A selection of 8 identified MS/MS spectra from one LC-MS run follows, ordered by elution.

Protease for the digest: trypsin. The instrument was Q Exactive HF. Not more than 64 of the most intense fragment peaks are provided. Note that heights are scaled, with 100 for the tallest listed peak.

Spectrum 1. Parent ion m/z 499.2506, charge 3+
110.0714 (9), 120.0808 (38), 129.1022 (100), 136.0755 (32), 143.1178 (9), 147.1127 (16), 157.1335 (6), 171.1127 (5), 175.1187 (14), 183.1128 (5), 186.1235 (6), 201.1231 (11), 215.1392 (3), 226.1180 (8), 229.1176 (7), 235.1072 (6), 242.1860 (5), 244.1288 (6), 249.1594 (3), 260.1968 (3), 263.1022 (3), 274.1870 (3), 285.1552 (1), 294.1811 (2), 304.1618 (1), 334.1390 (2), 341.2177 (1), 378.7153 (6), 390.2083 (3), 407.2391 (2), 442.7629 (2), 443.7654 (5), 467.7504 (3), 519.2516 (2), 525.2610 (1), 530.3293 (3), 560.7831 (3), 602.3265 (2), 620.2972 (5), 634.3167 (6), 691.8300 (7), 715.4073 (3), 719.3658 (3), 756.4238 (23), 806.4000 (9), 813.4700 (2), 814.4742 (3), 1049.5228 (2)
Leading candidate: IDFADKSVTENTR
Confidence: 99%
Other possibilities: none
Chemical formula: C63H102N18O24
Observed mass: 1494.730 Da
Interpreted peaks:
m/z 120.08: immonium F
m/z 175.12: y(1)
m/z 201.12: a(2)
m/z 229.12: b(2)
m/z 334.14: internal-DFA
m/z 390.21: y(3)
m/z 467.75: y(8)^2+
m/z 519.25: y(4)
m/z 525.26: y(9)^2+
m/z 560.78: y(10)^2+
m/z 620.30: y(5)
m/z 634.32: y(11)^2+
m/z 691.83: y(12)^2+
m/z 719.37: y(6)
m/z 806.40: y(7)
m/z 1049.52: y(9)

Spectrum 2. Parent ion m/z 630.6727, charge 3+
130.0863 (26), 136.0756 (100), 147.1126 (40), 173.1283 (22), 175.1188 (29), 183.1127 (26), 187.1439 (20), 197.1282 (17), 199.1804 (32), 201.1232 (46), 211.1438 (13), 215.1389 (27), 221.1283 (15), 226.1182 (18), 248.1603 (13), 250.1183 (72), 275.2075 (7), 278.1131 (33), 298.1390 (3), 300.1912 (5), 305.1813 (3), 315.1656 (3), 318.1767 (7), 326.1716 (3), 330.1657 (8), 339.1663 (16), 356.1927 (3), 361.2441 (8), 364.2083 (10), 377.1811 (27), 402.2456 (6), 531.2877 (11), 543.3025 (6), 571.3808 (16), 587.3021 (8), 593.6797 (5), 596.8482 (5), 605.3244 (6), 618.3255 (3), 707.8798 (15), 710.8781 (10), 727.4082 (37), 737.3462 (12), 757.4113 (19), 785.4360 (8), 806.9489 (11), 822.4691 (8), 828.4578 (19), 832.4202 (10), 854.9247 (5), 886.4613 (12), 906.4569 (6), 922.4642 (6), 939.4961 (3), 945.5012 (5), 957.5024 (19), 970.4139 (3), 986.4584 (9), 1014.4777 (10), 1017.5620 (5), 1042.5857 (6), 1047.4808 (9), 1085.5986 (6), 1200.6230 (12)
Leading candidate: NYVVTLDKQTPVEEVR
Confidence: 99%
Other possibilities: none
Chemical formula: C83H136N22O28
Observed mass: 1888.996 Da
Interpreted peaks:
m/z 136.08: immonium Y
m/z 175.12: y(1)
m/z 250.12: a(2)
m/z 278.11: b(2)
m/z 300.19: internal-VVT
m/z 326.17: internal-PVE
m/z 330.17: internal-TLD
m/z 356.19: y(6)-NH3^2+
m/z 377.18: b(3)
m/z 531.29: b(9)^2+
m/z 543.30: y(9)^2+
m/z 707.88: y(12)^2+
m/z 757.41: y(13)^2+
m/z 806.95: y(14)^2+
m/z 939.50: y(8)-H2O
m/z 945.50: parent^2+
m/z 957.50: y(8)
m/z 1085.60: y(9)
m/z 1200.62: y(10)

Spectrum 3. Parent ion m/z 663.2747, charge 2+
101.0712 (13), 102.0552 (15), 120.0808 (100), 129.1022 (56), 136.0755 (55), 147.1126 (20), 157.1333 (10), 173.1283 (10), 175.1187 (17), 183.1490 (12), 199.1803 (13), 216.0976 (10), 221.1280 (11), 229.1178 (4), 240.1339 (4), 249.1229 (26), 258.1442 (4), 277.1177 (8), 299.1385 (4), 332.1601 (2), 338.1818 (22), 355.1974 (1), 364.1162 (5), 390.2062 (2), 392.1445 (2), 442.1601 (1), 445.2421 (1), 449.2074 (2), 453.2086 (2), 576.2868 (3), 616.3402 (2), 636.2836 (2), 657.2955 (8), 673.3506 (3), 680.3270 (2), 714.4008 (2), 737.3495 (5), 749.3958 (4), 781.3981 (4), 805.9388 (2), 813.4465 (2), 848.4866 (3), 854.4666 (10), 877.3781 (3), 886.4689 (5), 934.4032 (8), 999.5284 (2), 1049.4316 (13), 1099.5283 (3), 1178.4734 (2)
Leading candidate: FEDGGYGFDYR
Confidence: 99%
Other possibilities: none
Chemical formula: C61H76N14O20
Observed mass: 1324.535 Da
Interpreted peaks:
m/z 102.06: immonium E
m/z 120.08: immonium F
m/z 136.08: immonium Y
m/z 175.12: y(1)
m/z 249.12: a(2)
m/z 277.12: b(2)
m/z 338.18: y(2)
m/z 392.14: b(3)
m/z 453.21: y(3)
m/z 657.30: y(5)
m/z 877.38: y(7)
m/z 934.40: y(8)
m/z 1049.43: y(9)
m/z 1178.47: y(10)

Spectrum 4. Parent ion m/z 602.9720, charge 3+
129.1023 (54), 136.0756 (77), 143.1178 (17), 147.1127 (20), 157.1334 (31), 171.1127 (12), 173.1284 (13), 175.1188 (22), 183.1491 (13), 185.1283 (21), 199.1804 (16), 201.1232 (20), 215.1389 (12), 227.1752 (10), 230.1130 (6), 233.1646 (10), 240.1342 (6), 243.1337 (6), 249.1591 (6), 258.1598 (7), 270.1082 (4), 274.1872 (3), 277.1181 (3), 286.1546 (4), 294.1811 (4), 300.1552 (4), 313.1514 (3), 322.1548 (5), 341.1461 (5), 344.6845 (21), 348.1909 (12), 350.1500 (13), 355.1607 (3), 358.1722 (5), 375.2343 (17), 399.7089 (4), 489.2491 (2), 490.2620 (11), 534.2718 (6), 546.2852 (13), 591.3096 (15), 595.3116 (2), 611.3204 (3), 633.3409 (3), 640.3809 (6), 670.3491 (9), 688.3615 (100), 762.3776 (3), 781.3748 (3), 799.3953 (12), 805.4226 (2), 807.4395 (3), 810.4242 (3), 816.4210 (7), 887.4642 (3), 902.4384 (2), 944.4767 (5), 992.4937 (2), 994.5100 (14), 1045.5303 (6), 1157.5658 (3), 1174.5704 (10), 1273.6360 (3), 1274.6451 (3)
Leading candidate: ALYWVETGAQPTDTVR
Confidence: 99%
Other possibilities: none
Chemical formula: C81H123N21O26
Observed mass: 1805.894 Da
Interpreted peaks:
m/z 136.08: immonium Y
m/z 157.13: a(2)
m/z 173.13: internal-TV-CO
m/z 175.12: y(1)
m/z 185.13: b(2)
m/z 201.12: internal-TV
m/z 230.11: internal-TGA
m/z 258.16: internal-WV-CO
m/z 274.19: y(2)
m/z 286.15: internal-WV
m/z 322.15: internal-YW-CO
m/z 344.68: y(6)^2+
m/z 348.19: b(3)
m/z 350.15: internal-YW
m/z 358.17: internal-TGAQ
m/z 375.23: y(3)
m/z 399.71: y(7)-H2O^2+
m/z 490.26: y(4)
m/z 534.27: b(4)
m/z 591.31: y(5)
m/z 633.34: b(5)
m/z 670.35: y(6)-H2O
m/z 688.36: y(6)
m/z 762.38: b(6)
m/z 799.40: y(7)-NH3
m/z 816.42: y(7)
m/z 887.46: y(8)
m/z 902.44: b(8)-H2O
m/z 944.48: y(9)
m/z 1045.53: y(10)
m/z 1174.57: y(11)
m/z 1273.64: y(12)
m/z 1274.65: y(12) isotope

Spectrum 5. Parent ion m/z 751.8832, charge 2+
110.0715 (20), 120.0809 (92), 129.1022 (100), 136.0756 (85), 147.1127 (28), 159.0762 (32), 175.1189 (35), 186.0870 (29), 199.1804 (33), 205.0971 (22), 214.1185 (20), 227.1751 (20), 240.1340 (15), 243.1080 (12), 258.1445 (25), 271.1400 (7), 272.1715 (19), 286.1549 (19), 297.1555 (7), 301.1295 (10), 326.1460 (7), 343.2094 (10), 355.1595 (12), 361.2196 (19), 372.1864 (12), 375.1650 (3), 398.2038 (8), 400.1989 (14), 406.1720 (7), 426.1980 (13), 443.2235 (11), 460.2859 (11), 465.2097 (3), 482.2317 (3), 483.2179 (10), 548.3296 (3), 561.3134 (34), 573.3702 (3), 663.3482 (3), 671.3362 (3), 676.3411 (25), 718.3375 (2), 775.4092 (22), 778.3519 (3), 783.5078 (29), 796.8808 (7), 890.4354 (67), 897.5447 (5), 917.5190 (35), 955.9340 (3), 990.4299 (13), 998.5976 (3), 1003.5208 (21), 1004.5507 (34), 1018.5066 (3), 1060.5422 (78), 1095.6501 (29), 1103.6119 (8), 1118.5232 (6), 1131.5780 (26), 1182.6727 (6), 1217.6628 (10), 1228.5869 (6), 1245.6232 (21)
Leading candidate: TGVNAGIDVDAFAPR
Confidence: 99%
Other possibilities: none
Chemical formula: C65H103N19O22
Observed mass: 1501.752 Da
Interpreted peaks:
m/z 120.08: immonium F
m/z 159.08: b(2)
m/z 175.12: y(1)
m/z 186.09: internal-NA
m/z 214.12: internal-VN
m/z 240.13: b(3)-H2O
m/z 243.11: internal-NAG
m/z 258.14: b(3)
m/z 271.14: internal-GVN
m/z 272.17: y(2)
m/z 343.21: y(3)
m/z 355.16: b(4)-NH3
m/z 372.19: b(4)
m/z 426.20: b(5)-NH3
m/z 443.22: b(5)
m/z 482.23: b(6)-H2O
m/z 483.22: b(6)-NH3
m/z 561.31: y(5)
m/z 676.34: y(6)
m/z 775.41: y(7)
m/z 890.44: y(8)
m/z 1003.52: y(9)
m/z 1060.54: y(10)
m/z 1131.58: y(11)
m/z 1228.59: y(12)-NH3
m/z 1245.62: y(12)

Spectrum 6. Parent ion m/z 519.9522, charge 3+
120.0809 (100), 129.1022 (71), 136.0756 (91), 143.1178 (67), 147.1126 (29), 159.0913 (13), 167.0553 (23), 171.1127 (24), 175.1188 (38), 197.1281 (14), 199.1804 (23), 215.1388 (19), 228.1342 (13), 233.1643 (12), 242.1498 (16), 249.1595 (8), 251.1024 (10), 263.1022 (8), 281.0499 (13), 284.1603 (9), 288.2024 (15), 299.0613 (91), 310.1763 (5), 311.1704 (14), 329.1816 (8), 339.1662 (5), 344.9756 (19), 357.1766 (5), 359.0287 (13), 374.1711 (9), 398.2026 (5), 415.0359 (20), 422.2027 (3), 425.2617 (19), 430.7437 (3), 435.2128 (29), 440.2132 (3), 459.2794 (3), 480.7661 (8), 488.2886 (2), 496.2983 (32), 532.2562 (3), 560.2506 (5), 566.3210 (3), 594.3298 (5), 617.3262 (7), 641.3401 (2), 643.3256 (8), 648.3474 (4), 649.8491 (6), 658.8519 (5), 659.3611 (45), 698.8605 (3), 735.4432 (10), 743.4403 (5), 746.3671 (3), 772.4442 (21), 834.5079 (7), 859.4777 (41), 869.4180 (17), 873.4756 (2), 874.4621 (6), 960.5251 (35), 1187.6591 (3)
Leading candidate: AGIEGGLTSLYAHLR
Confidence: 99%
Other possibilities: none
Chemical formula: C69H112N20O21
Observed mass: 1556.835 Da
Interpreted peaks:
m/z 136.08: immonium Y
m/z 175.12: y(1)
m/z 228.13: internal-GGL
m/z 242.15: b(3)
m/z 288.20: y(2)
m/z 329.18: internal-GGLT
m/z 357.18: internal-GIEG
m/z 425.26: y(3)
m/z 480.77: y(8)^2+
m/z 496.30: y(4)
m/z 594.33: y(11)^2+
m/z 649.85: y(12)-H2O^2+
m/z 658.85: y(12)^2+
m/z 659.36: y(5)
m/z 772.44: y(6)
m/z 859.48: y(7)
m/z 960.53: y(8)
m/z 1187.66: y(11)

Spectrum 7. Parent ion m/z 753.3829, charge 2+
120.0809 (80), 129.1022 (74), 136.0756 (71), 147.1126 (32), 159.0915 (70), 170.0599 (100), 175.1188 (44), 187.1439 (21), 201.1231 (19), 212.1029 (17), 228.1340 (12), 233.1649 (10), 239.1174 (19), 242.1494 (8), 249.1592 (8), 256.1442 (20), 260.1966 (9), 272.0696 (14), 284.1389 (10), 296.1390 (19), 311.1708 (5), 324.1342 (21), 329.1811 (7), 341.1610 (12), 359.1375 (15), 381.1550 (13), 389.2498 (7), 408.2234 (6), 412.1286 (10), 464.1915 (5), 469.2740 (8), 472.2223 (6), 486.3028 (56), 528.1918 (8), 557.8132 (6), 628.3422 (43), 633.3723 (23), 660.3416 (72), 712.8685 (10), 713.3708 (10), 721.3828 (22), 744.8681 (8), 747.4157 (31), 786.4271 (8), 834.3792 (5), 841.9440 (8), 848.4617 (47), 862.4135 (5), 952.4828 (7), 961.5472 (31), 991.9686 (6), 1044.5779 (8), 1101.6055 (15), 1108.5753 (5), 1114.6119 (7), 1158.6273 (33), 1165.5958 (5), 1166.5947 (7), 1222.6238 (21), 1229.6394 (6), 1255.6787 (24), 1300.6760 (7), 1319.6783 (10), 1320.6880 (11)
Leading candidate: WPGGM[+15.9949]LTNFPTIR
Confidence: 99%
Other possibilities: none
Chemical formula: C69H104N18O18S
Observed mass: 1504.751 Da
Interpreted peaks:
m/z 120.08: immonium F
m/z 159.09: immonium W
m/z 175.12: y(1)
m/z 212.10: internal-PGG
m/z 256.14: a(2)
m/z 284.14: b(2)
m/z 311.17: internal-LTN-H2O
m/z 329.18: internal-LTN
m/z 341.16: b(3)
m/z 359.14: internal-PGGM[+15.9949]
m/z 389.25: y(3)
m/z 469.27: y(4)-NH3
m/z 472.22: internal-PGGM[+15.9949]L
m/z 486.30: y(4)
m/z 628.34: y(12)-CH4SO^2+
m/z 633.37: y(5)
m/z 660.34: y(12)^2+
m/z 721.38: parent-CH4SO^2+
m/z 744.87: parent-NH3^2+
m/z 747.42: y(6)
m/z 848.46: y(7)
m/z 961.55: y(8)
m/z 1044.58: y(9)-CH4SO
m/z 1101.61: y(10)-CH4SO
m/z 1108.58: y(9)
m/z 1158.63: y(11)-CH4SO
m/z 1165.60: y(10)
m/z 1222.62: y(11)
m/z 1255.68: y(12)-CH4SO
m/z 1319.68: y(12)
m/z 1320.69: y(12) isotope

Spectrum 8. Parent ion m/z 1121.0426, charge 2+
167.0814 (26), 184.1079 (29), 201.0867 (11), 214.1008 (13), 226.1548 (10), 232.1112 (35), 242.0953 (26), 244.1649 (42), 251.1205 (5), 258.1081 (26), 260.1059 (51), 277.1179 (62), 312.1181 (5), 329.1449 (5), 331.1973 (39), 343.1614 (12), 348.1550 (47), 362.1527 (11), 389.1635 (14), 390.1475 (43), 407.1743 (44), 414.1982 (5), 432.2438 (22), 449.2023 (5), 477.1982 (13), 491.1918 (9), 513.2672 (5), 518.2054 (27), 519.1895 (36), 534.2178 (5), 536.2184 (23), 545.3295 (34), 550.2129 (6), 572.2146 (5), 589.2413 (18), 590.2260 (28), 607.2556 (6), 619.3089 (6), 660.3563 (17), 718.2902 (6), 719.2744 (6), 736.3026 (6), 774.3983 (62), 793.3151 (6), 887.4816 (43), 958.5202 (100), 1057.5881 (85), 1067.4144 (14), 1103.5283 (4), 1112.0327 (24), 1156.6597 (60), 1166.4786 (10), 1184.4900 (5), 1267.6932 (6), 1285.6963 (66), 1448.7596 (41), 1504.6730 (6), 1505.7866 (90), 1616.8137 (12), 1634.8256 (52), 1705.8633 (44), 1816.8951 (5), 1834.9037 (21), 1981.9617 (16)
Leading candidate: QMFEAEGYEVVAINDLTSPK
Confidence: 99%
Other possibilities: none
Chemical formula: C99H153N23O34S
Observed mass: 2240.071 Da
Interpreted peaks:
m/z 201.09: internal-EA
m/z 226.15: y(2)-H2O
m/z 232.11: a(2)
m/z 242.10: b(2)-H2O
m/z 244.16: y(2)
m/z 258.11: internal-AEG
m/z 260.11: b(2)
m/z 277.12: internal-FE
m/z 331.20: y(3)
m/z 343.16: internal-IND
m/z 348.16: internal-FEA
m/z 389.16: b(3)-H2O
m/z 390.15: b(3)-NH3
m/z 407.17: b(3)
m/z 414.20: internal-AIND
m/z 432.24: y(4)
m/z 449.20: internal-GYEV
m/z 477.20: internal-FEAE
m/z 518.21: b(4)-H2O
m/z 519.19: b(4)-NH3
m/z 536.22: b(4)
m/z 545.33: y(5)
m/z 589.24: b(5)-H2O
m/z 590.23: b(5)-NH3
m/z 607.26: b(5)
m/z 660.36: y(6)
m/z 718.29: b(6)-H2O
m/z 719.27: b(6)-NH3
m/z 736.30: b(6)
m/z 774.40: y(7)
m/z 793.32: b(7)
m/z 887.48: y(8)
m/z 958.52: y(9)
m/z 1057.59: y(10)
m/z 1067.41: b(9)-H2O
m/z 1112.03: parent-H2O^2+
m/z 1156.66: y(11)
m/z 1166.48: b(10)-H2O
m/z 1184.49: b(10)
m/z 1267.69: y(12)-H2O
m/z 1285.70: y(12)
m/z 1448.76: y(13)
m/z 1505.79: y(14)
m/z 1616.81: y(15)-H2O
m/z 1634.83: y(15)
m/z 1705.86: y(16)
m/z 1816.90: y(17)-H2O
m/z 1834.90: y(17)
m/z 1981.96: y(18)